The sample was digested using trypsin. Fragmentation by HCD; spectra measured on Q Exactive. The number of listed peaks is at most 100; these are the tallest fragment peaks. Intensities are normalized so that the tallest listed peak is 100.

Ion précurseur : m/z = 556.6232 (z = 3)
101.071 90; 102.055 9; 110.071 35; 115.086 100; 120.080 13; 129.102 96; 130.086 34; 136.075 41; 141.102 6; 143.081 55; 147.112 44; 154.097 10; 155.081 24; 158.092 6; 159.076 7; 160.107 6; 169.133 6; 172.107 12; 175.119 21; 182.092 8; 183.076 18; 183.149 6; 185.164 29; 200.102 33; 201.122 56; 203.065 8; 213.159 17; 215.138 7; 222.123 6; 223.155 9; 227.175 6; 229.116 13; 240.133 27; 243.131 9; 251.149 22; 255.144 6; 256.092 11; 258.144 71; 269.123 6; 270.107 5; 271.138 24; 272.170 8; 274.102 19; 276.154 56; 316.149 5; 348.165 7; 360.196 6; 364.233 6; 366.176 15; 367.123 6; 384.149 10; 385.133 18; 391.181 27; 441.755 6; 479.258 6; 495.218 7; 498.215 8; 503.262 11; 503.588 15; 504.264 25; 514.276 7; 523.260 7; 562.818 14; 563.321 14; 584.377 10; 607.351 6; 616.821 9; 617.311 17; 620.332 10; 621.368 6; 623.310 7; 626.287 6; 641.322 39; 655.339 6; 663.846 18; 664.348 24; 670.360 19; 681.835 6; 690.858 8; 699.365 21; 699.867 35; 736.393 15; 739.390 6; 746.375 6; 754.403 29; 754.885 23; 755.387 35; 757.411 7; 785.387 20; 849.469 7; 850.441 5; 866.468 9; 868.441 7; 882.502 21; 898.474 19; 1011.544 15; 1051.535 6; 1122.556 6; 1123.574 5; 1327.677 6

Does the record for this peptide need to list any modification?
No modifications to list.

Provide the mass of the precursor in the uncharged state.
1666.848 Da, calculated as (m/z − 1.00728) × 3.

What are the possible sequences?
1. AAQASDLEKIHLDEK	very strong, 99%

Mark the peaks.
Q immonium	101.071
E immonium	102.055
H immonium	110.071
a2	115.086
y1-H2O	129.102
y1-NH3	130.086
b2	143.081
y1	147.112
internal ASD-H2O	256.092
y2-H2O	258.144
b3	271.138
internal ASD	274.102
y2	276.154
internal SDL	316.149
internal IHL	364.233
internal HLD	366.176
y3	391.181
y7++	441.755
internal IHLD	479.258
internal HLDE	495.218
y4	504.264
b10++	514.276
y9++	562.818
y9++ isotope	563.321
y10++	620.332
y5-H2O	623.310
y5	641.322
y11-NH3++	655.339
y11++	663.846
y11++ isotope	664.348
y12-NH3++	690.858
y12++	699.365
y12++ isotope	699.867
y6-H2O	736.393
y6	754.403
y13-NH3++	754.885
y13-NH3++ isotope	755.387
y7	882.502
y8	1011.544